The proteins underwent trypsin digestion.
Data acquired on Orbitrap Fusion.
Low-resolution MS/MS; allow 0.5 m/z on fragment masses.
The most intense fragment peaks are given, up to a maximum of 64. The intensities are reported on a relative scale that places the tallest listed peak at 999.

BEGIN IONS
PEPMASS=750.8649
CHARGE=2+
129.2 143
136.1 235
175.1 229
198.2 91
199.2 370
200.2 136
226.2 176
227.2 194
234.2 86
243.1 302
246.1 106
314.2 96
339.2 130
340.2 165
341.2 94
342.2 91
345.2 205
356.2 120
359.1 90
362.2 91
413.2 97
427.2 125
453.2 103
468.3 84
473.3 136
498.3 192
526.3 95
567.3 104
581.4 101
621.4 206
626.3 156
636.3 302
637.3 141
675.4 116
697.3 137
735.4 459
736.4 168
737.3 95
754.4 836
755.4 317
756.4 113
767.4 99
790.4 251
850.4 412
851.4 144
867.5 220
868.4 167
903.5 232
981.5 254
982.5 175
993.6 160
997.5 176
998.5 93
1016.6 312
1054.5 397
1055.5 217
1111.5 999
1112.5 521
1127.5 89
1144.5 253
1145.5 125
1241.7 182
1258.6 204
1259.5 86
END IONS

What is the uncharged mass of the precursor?
From (m/z − 1.00728) × 2 we get 1499.715 Da.

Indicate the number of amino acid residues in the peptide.
Residues: 14.

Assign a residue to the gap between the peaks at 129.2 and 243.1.
The step is 113.9; asparagine (N) has residue mass 114.0 and matches it.

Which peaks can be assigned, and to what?
175.1 is y1 +R, 246.1 is y2 +A, 345.2 is y3 +V, 473.3 is y4 +Q, 636.3 is y5 +Y, 735.4 is y6 +V, 850.4 is y7 +D, 997.5 is y8 +F, 1054.5 is y9 +G, 1111.5 is y10 +G, 1258.6 is y11 +F, 129.2 is b2 +AG, 243.1 is b3 +N, 226.2 is b3-NH3, 362.2 is a4, 136.1 is immonium Y, 637.3 is y5 iso1, 736.4 is y6 iso1, 851.4 is y7 iso1, 998.5 is y8 iso1, 1055.5 is y9 iso1, 1112.5 is y10 iso1, 1259.5 is y11 iso1

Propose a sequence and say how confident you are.
AGNFGGFDVYQVAR, probability 99%

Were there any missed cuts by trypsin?
Count: 0.

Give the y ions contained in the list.
y1, y2, y3, y4, y5, y6, y7, y8, y9, y10 and y11.

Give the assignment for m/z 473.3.
m/z: 473.3 | Ion: y4 | Description: the last 4 residues (QVAR), charge 1+

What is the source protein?
Mannose-1-phosphate guanylyltransferase (GDP) (Tery_1856, Q114G2), residues 163 to 176.